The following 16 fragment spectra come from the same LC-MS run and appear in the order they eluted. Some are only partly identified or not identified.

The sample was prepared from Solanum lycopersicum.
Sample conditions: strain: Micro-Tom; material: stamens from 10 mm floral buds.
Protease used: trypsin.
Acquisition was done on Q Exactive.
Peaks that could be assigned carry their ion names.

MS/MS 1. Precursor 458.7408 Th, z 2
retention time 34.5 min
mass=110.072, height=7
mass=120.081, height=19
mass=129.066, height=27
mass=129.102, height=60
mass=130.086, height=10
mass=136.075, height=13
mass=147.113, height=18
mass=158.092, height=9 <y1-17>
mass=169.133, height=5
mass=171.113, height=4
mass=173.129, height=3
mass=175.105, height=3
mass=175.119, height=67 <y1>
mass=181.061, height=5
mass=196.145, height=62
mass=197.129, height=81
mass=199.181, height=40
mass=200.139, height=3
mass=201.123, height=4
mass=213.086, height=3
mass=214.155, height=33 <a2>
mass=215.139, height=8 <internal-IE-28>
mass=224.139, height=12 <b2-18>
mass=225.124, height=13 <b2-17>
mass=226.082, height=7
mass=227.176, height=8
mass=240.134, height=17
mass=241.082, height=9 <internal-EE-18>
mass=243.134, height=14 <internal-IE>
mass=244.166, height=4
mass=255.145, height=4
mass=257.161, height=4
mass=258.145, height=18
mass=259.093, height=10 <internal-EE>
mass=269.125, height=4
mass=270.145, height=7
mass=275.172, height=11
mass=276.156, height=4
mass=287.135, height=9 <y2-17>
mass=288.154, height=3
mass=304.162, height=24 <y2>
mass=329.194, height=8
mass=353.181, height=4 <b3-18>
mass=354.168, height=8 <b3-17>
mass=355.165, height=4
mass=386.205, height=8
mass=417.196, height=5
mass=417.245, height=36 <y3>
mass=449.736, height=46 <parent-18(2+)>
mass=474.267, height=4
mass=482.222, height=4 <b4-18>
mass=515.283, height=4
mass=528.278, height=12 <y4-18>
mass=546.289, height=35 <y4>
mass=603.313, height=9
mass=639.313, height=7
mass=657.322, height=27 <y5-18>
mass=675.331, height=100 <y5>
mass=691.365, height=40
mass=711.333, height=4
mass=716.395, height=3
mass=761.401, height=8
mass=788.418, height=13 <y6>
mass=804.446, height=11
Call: QIEELER
ID confidence: very strong
Also possible: -
Calculated mass: 915.4662 Da
Precursor mass error: +1.0 ppm
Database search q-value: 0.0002
Observed mass: 915.467 Da
Stretches of unproven order: none

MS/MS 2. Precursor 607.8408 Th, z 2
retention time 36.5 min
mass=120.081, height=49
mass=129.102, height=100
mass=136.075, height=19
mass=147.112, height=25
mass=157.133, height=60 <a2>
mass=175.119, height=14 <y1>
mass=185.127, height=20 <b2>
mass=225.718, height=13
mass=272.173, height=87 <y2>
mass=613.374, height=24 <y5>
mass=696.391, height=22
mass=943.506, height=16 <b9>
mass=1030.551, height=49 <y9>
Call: ALSSDKIVEPR
ID confidence: strong
Also possible: -
Calculated mass: 1213.6667 Da
Precursor mass error: +0.3 ppm
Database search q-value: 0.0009
Observed mass: 1213.667 Da
Stretches of unproven order: A1-L2, S3-K6, I7-E9

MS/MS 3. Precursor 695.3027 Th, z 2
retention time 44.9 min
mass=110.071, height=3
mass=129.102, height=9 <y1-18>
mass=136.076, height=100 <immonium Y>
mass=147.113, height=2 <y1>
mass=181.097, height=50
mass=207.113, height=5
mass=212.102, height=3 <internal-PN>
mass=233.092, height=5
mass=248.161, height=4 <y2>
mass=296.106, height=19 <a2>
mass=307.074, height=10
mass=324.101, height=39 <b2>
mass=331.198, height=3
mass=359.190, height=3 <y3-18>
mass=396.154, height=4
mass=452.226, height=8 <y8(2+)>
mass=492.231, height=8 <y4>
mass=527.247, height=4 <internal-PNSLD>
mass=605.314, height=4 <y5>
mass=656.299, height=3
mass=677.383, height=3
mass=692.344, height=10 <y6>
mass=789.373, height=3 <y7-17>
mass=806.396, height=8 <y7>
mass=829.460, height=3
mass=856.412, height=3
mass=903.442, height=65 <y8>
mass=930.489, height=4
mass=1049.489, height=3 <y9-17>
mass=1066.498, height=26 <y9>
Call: YC[Carbamidomethyl]YPNSLDETK
ID confidence: very strong
Also possible: -
Calculated mass: 1388.5918 Da
Precursor mass error: -0.7 ppm
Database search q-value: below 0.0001
Observed mass: 1388.591 Da
Stretches of unproven order: Y1-C2, D8-E9

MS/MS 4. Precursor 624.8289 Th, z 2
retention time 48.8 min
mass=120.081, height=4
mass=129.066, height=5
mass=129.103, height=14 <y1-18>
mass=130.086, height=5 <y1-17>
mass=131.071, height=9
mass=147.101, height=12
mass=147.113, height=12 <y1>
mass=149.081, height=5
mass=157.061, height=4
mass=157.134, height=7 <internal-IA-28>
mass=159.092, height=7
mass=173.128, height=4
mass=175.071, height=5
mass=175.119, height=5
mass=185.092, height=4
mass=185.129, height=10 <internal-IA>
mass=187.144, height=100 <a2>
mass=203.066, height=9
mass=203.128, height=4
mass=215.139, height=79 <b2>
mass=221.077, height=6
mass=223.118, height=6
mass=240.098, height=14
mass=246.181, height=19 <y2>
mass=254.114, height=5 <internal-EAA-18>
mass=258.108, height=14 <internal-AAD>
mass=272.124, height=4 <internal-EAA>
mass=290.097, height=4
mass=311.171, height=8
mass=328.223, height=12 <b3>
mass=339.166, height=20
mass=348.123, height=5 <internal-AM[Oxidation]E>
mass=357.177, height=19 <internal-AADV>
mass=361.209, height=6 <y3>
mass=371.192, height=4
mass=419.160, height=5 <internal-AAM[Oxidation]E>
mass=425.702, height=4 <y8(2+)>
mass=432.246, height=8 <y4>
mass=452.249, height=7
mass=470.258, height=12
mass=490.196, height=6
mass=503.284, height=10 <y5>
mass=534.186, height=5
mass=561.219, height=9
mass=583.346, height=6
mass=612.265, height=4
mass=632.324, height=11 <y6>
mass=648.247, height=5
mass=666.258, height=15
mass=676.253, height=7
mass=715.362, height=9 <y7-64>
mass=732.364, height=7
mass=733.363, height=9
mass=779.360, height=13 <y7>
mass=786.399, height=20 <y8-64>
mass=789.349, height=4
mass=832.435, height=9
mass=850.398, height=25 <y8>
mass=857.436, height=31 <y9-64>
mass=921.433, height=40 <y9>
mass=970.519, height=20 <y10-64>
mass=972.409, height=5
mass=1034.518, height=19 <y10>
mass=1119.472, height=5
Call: TLIAAM[Oxidation]EAADVK
ID confidence: very strong
Also possible: -
Calculated mass: 1247.6431 Da
Precursor mass error: +0.1 ppm
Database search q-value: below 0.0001
Observed mass: 1247.643 Da
Stretches of unproven order: T1-L2

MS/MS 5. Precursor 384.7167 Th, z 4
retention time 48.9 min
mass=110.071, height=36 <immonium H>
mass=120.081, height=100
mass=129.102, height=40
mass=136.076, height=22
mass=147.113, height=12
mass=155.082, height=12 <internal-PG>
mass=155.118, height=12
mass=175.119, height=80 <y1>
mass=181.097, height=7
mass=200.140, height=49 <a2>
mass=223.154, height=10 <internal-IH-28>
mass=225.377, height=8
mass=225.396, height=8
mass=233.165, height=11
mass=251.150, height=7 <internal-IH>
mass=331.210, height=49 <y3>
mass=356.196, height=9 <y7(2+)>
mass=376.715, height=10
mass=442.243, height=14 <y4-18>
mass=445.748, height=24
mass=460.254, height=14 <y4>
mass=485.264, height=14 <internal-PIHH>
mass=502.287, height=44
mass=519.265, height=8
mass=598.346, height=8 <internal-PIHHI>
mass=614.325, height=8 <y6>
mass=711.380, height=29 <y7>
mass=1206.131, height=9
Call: NLPIHHIPGPEGVR
ID confidence: strong
Also possible: -
Calculated mass: 1534.8368 Da
Precursor mass error: +0.6 ppm
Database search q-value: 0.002
Observed mass: 1534.838 Da
Stretches of unproven order: N1-I7, G9-P10, G12-V13

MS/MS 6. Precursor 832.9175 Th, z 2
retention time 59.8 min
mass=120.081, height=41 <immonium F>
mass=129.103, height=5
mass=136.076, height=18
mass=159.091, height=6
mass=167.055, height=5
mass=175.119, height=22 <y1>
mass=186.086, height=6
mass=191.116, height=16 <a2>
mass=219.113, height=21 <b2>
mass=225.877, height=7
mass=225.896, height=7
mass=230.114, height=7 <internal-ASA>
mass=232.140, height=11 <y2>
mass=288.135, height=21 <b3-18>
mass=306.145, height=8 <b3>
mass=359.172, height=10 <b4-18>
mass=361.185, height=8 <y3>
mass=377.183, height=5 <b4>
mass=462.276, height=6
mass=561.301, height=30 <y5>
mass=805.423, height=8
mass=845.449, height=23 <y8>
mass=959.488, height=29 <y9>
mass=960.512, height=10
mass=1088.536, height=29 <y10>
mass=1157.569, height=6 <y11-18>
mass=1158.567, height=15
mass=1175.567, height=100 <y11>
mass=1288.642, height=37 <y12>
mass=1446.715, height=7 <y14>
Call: FASALSENGNISIEGR
ID confidence: very strong
Also possible: -
Calculated mass: 1663.8166 Da
Precursor mass error: +2.3 ppm
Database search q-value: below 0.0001
Observed mass: 1663.820 Da
Stretches of unproven order: F1-A2, G9-I11, S12-I13

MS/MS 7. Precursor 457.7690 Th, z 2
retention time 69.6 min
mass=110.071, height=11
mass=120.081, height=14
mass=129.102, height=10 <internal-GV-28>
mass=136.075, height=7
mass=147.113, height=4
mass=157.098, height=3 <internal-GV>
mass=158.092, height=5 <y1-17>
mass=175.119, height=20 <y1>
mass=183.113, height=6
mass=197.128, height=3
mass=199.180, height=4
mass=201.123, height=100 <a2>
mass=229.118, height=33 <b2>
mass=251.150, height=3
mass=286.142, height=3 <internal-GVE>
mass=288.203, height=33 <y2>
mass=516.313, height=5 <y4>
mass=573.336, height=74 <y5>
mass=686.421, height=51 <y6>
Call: DLLGVEIR
ID confidence: very strong
Also possible: -
Calculated mass: 913.5233 Da
Precursor mass error: +0.2 ppm
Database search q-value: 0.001
Observed mass: 913.523 Da
Stretches of unproven order: D1-L2, V5-E6

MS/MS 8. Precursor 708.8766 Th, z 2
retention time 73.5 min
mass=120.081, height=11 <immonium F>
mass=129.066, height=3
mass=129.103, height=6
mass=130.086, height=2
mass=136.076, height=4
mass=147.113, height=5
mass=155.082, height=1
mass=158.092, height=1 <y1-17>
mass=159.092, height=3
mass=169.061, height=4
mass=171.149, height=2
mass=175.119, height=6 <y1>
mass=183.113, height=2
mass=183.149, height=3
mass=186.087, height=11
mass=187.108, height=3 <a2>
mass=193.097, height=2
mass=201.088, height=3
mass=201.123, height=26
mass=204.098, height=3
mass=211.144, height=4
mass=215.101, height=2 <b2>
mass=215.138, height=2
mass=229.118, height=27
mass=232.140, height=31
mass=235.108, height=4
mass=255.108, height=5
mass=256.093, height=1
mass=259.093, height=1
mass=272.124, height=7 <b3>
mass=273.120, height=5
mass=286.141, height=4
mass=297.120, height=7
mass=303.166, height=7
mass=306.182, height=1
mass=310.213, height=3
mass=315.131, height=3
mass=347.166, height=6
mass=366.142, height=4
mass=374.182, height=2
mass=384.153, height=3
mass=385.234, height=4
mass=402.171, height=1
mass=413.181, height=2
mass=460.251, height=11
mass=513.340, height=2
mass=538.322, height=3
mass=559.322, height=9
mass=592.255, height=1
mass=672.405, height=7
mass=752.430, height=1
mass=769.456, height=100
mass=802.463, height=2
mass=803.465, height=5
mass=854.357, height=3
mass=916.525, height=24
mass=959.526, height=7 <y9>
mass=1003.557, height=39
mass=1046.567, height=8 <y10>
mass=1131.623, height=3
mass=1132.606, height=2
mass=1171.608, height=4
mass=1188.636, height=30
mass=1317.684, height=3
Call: DVGVSPSIVGSFPR
ID confidence: moderate
Also possible: -
Observed mass: 1415.739 Da

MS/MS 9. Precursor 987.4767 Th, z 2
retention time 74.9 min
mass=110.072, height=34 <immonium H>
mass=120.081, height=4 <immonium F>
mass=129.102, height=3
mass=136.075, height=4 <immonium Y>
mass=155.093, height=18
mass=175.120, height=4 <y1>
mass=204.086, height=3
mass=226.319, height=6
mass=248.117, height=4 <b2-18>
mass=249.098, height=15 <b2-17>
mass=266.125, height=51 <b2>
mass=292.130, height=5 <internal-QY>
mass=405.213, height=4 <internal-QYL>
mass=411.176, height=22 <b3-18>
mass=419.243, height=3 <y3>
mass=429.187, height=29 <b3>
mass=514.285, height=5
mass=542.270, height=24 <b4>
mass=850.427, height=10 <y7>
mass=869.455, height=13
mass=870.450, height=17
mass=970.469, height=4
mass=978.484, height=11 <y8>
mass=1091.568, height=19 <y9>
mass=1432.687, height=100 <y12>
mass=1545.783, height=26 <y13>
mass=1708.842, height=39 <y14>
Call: HQYLPEDLQAMQTPFR
ID confidence: very strong
Also possible: -
Calculated mass: 1972.9465 Da
Precursor mass error: -3.9 ppm
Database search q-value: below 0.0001
Observed mass: 1972.939 Da
Stretches of unproven order: H1-Q2, P5-D7, A10-T13, P14-F15

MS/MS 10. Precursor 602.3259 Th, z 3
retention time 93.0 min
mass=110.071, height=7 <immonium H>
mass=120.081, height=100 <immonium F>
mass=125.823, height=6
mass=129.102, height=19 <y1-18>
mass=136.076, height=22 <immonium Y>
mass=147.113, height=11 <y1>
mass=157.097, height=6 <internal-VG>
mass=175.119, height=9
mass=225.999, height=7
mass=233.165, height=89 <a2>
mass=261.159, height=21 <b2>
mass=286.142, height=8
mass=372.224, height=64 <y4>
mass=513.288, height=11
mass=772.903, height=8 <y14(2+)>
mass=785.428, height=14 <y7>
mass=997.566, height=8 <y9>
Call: FIVGEFDLVYHIPGAK
ID confidence: strong
Also possible: -
Calculated mass: 1803.9560 Da
Precursor mass error: -0.0 ppm
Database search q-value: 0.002
Observed mass: 1803.956 Da
Stretches of unproven order: F1-I2, V3-D7, L8-V9, Y10-I12, P13-A15

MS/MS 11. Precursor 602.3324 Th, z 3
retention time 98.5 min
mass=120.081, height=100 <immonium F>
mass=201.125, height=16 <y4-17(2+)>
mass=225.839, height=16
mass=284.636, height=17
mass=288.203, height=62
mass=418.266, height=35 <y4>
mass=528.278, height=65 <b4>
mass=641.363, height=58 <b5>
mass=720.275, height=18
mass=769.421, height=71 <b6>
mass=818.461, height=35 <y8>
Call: REELLQFAESAITGLK
ID confidence: strong
Also possible: -
Calculated mass: 1803.9731 Da
Precursor mass error: +1.3 ppm
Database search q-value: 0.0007
Observed mass: 1803.975 Da
Stretches of unproven order: R1-L4, F7-A8, E9-I12, T13-K16

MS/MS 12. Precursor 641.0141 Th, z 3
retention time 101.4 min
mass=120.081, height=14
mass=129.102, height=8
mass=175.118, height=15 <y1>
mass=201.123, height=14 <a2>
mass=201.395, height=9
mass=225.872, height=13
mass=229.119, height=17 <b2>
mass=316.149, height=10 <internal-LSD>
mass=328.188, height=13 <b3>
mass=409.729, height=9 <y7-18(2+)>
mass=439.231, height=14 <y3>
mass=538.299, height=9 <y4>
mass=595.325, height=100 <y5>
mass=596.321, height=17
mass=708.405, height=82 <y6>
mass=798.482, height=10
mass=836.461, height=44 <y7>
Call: LDVLSDLSEIQLGVTYR
ID confidence: very strong
Also possible: -
Calculated mass: 1920.0204 Da
Precursor mass error: +0.0 ppm
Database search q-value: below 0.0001
Observed mass: 1920.020 Da
Stretches of unproven order: L1-D2, L4-I10, T15-Y16

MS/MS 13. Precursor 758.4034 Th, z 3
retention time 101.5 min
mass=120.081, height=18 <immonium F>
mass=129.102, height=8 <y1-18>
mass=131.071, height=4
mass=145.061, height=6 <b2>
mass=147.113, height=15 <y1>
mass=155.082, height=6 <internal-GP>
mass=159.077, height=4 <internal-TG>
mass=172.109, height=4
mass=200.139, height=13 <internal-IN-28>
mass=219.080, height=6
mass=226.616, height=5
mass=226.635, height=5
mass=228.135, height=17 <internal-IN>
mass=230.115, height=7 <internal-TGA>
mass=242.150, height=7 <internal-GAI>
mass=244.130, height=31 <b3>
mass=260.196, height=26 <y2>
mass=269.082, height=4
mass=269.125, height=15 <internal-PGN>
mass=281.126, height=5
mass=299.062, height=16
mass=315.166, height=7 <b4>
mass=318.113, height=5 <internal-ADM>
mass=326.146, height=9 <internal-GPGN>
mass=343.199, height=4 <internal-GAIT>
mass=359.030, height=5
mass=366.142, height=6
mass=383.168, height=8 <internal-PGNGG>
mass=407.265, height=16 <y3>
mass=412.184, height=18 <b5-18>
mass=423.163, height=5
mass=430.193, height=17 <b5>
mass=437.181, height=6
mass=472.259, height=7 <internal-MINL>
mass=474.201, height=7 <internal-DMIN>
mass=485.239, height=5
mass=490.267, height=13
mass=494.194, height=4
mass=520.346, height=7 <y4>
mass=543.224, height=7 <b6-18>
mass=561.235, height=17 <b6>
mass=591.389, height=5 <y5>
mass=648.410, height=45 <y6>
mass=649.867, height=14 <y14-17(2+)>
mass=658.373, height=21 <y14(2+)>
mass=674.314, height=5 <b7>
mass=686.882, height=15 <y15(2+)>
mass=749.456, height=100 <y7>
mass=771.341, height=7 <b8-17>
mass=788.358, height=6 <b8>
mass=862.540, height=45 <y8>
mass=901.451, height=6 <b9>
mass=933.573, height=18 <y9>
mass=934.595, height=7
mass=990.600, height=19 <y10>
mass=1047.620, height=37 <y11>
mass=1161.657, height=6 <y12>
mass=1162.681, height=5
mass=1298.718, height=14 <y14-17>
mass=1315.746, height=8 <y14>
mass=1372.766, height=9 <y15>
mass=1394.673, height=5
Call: SGVADMINLGPGNGGAITGALFLK
ID confidence: very strong
Also possible: -
Calculated mass: 2272.1886 Da
Precursor mass error: -0.1 ppm
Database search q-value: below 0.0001
Observed mass: 2272.188 Da
Stretches of unproven order: S1-G2, P11-G12

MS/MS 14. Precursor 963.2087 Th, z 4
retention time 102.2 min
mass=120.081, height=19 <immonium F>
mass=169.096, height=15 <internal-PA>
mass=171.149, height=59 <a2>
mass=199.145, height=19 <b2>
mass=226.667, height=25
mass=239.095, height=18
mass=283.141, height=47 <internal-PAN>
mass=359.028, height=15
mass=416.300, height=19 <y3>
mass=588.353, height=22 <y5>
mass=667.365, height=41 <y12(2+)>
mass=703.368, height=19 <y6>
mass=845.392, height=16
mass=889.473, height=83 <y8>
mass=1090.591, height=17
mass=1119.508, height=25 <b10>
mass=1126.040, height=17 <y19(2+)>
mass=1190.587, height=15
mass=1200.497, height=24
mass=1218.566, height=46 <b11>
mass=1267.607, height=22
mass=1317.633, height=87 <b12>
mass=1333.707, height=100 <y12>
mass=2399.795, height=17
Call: VVSFVGM[Oxidation]HMDVVPANPDQWEFDPFSLSVDGDKLR
ID confidence: weak
Also possible: VVSFVGMHM[Oxidation]DVVPANPDQWEFDPFSLSVDGDKLR (weak)
The doubt is over which residue is modified.
Observed mass: 3848.806 Da

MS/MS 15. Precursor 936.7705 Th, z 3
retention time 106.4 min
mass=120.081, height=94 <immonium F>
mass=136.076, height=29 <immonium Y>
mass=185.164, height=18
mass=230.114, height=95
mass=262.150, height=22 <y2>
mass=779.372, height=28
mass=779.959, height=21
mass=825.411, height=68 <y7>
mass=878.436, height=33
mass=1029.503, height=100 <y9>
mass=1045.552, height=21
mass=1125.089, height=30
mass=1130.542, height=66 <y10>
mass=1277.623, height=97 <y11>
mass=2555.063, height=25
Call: AGSFTDM[Oxidation]YLTGSNGIFTGFSTEFVSR
ID confidence: weak
Also possible: -
Observed mass: 2807.290 Da

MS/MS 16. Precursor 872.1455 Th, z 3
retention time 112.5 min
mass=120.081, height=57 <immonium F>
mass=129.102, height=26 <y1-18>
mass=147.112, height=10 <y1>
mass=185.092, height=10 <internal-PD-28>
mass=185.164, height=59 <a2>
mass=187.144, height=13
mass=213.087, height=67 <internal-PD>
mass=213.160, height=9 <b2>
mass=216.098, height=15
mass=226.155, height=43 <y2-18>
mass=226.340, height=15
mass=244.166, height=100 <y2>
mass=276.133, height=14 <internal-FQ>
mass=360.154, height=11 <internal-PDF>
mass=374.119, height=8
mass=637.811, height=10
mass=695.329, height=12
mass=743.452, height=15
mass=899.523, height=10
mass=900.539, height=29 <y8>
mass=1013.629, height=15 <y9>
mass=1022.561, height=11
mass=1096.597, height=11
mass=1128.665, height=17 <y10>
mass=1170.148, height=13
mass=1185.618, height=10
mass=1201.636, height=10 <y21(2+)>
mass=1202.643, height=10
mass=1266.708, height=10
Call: VIPDFPKPGIM[Oxidation]FQDITTLLLDPK
ID confidence: strong
Also possible: -
Calculated mass: 2613.4128 Da
Precursor mass error: +0.7 ppm
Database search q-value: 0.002
Observed mass: 2613.415 Da
Stretches of unproven order: V1-I2, P3-Q13, T16-D21